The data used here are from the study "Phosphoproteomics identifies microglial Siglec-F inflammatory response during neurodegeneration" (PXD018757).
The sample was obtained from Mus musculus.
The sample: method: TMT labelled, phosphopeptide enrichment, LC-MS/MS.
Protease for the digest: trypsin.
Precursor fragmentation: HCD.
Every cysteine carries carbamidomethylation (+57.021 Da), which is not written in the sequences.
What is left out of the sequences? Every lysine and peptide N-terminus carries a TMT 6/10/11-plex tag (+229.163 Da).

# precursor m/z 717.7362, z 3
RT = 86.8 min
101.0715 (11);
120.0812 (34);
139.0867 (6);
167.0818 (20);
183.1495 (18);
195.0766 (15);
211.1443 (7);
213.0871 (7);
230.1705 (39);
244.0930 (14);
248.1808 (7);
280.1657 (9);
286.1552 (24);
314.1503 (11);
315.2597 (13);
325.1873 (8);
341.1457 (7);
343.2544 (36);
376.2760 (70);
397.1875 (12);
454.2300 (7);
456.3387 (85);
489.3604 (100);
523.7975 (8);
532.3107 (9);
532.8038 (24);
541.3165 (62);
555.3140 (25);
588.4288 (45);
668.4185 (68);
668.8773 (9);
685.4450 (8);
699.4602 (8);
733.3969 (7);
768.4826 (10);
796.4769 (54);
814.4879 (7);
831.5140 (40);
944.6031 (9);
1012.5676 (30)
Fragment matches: 376.2760 is y1 +K, 489.3604 is y2 +L, 588.4288 is y3 +V, 831.5140 is y5 +NE, 944.6031 is y6 +L, 343.2544 is b1 +I, 456.3387 is b2 +L, 668.4185 is b4 +PD, 796.4769 is b5 +Q, 699.4602 is y4-18, 814.4879 is y5-17, 1012.5676 is b7-98, 315.2597 is a1, 768.4826 is a5, 183.1495 is int. LP-28, 211.1443 is int. LP, 213.0871 is int. PD, 244.0930 is int. DQ, 325.1873 is int. PLN, 341.1457 is int. PDQ, 454.2300 is int. LPDQ, 101.0715 is Imm-Q, 120.0812 is Imm-F, 230.1705 is cleaved tag
Likeliest peptide: ILPDQFS(ph)PLNEVLK (confident, 99%)
Modified residues: phosphorylation on S7
Chemical formula: C91[13C]8H162N19[15N]2O29P
Calculated monoisotopic mass: 2150.1794 Da
Bonds covered: 9 of 13
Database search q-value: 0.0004
Species: Mus musculus
Precursor neutral mass: 2150.187 Da